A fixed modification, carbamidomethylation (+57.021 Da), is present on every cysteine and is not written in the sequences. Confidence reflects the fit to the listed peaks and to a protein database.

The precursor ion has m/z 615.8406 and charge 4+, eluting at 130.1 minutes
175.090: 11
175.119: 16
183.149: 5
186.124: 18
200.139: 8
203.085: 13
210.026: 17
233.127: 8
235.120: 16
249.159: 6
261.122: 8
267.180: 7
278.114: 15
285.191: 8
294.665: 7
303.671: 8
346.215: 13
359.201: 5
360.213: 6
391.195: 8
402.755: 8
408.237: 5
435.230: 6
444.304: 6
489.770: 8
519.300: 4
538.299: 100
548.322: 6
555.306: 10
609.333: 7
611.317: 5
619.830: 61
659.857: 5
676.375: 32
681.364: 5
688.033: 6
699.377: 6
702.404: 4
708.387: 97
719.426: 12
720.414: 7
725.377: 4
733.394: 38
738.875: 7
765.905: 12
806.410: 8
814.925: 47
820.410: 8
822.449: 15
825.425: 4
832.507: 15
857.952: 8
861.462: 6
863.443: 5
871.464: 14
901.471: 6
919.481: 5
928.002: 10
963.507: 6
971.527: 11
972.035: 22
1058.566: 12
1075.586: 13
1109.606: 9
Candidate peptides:
1. GKVPHSLIYNIYPYLEEIRR (very strong)
Mods: none
Elemental formula: C115H178N30O30
Calculated mass: 2459.3325 Da
Share of listed intensity explained: 66%
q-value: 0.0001
Observed mass: 2459.333 Da
Stretches of unproven order: G1-K2, P4-H5, L15-E17, I18-R19
Peak identities: 175.119 y1, 186.124 b2, 233.127 internal-YP-CO, 235.120 internal-PH, 261.122 internal-YP, 267.180 b3-H2O, 278.114 internal-YN, 285.191 b3, 294.665 b6-H2O²⁺, 303.671 b6²⁺, 359.201 y8³⁺, 360.213 b7²⁺, 391.195 internal-IYN, 408.237 y6²⁺, 444.304 y3, 489.770 y7²⁺, 519.300 b5, 538.299 y8²⁺, 548.322 internal-PHSLI, 555.306 b10²⁺, 611.317 y9-NH3²⁺, 619.830 y9²⁺, 676.375 y10²⁺, 702.404 b7-NH3, 719.426 b7, 733.394 y11²⁺, 806.410 y12-NH3²⁺, 814.925 y12²⁺, 832.507 b8, 871.464 y13²⁺, 919.481 y14-NH3²⁺, 928.002 y14²⁺, 971.527 y15²⁺, 972.035 y15²⁺+i, 1058.566 y8-NH3, 1075.586 y8, 1109.606 b10

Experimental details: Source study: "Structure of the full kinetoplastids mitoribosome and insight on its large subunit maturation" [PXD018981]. Organisms in this study: Leishmania tarentolae and Trypanosoma cruzi cruzi. The digesting enzyme was trypsin. Instrument: Q Exactive.